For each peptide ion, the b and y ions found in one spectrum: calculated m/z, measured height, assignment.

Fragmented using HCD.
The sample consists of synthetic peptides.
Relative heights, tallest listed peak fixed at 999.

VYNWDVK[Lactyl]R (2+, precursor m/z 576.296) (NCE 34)
175.119 162 y1
263.139 208 b2
375.235 96 y2
377.182 72 b3
388.208 10 y5(2+)
445.230 3 y6(2+)
474.303 303 y3
563.261 5 b4
589.330 422 y4
678.288 7 b5
775.410 499 y5
889.453 999 y6
1052.516 269 y7

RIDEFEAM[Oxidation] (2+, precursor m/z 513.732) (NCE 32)
166.053 999 y1
237.090 330 y2
270.192 20 b2
385.219 150 b3
514.262 310 b4
661.330 240 b5
790.373 729 b6
861.410 300 b7

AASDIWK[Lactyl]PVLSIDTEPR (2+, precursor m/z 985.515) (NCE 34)
143.081 48 b2
175.119 272 y1
230.114 34 b3
272.172 322 y2
345.140 141 b4
502.262 207 y4
617.289 28 y5
644.304 47 b6
817.405 82 y7
844.420 34 b7
930.489 75 y8
1126.610 999 y10
1326.726 160 y11
1512.806 107 y12